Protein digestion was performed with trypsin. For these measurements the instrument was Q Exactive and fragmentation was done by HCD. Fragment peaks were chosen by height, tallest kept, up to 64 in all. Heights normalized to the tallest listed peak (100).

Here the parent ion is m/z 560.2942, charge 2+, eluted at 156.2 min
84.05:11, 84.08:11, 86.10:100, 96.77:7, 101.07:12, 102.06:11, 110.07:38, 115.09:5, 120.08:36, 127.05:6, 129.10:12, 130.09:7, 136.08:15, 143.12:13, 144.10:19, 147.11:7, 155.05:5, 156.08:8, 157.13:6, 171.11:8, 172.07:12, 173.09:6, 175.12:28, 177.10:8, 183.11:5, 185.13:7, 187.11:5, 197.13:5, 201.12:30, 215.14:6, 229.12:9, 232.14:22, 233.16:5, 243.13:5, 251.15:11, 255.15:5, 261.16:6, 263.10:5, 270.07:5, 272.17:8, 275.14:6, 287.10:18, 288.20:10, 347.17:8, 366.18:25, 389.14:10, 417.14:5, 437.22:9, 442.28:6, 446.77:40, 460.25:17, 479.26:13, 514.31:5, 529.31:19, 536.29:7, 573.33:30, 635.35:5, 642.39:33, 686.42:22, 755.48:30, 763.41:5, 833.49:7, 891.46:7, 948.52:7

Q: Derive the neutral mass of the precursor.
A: The m/z less the proton mass (1.00728), all multiplied by 2, is 1118.574 Da.

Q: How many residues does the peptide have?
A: 10 amino acid residues.

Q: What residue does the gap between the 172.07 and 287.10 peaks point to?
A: Observed difference: 115.03. Matching residue: aspartate (D). Residue mass: 115.03.

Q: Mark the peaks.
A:
86.10  imm. L/I
120.08  imm. F
155.05  b2-NH3
172.07  b2
175.12  y1
232.14  y2
270.07  b3-NH3
287.10  b3
347.17  y3
417.14  b4-NH3
460.25  y4
573.33  y5
686.42  y6
833.49  y7
948.52  y8

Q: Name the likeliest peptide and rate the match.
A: GNDFLLIDGR (99%)